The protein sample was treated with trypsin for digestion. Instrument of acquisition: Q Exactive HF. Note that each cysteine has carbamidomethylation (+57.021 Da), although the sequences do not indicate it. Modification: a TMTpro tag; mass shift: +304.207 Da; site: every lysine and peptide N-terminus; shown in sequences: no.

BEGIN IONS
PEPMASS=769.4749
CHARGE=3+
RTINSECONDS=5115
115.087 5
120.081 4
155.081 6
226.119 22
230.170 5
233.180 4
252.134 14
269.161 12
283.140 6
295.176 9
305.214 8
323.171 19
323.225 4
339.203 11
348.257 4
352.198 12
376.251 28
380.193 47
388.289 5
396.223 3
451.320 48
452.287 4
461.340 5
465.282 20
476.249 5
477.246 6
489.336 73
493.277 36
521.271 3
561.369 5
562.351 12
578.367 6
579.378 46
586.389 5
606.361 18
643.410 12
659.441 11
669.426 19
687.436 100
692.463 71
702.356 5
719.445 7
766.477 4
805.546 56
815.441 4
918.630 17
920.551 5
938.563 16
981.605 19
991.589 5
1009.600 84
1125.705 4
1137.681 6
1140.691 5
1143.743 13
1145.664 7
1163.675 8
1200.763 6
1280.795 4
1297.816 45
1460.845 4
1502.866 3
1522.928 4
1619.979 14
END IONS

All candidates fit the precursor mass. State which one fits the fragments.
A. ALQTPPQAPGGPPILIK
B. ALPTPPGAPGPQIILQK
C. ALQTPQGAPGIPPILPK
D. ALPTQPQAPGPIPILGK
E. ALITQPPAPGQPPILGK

The answer is ALPTPPGAPGPQIILQK, option B.

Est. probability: 0.99
Fragment annotation: 155.081 internal PG, 226.119 internal PQ, 252.134 internal PPG, 283.140 internal GPQ, 305.214 cleaved tag, 323.171 internal PPGA, 339.203 internal PQI, 348.257 a1, 376.251 b1, 380.193 internal PGPQ, 396.223 internal GPQI, 451.320 y1, 452.287 internal PQII, 461.340 a2, 477.246 internal PPGAPG, 489.336 b2, 493.277 internal PGPQI, 521.271 internal PTPPGA, 561.369 y2-H2O, 562.351 y2-NH3, 579.378 y2, 586.389 b3, 606.361 internal PGPQII, 659.441 a4, 669.426 b4-H2O, 687.436 b4, 692.463 y3, 766.477 b5-H2O, 805.546 y4, 918.630 y5, 920.551 b7-H2O, 938.563 b7, 981.605 a8, 991.589 b8-H2O, 1009.600 b8, 1143.743 y7, 1145.664 b10-H2O, 1163.675 b10, 1200.763 y8, 1280.795 y9-NH3, 1297.816 y9, 1522.928 y12, 1619.979 y13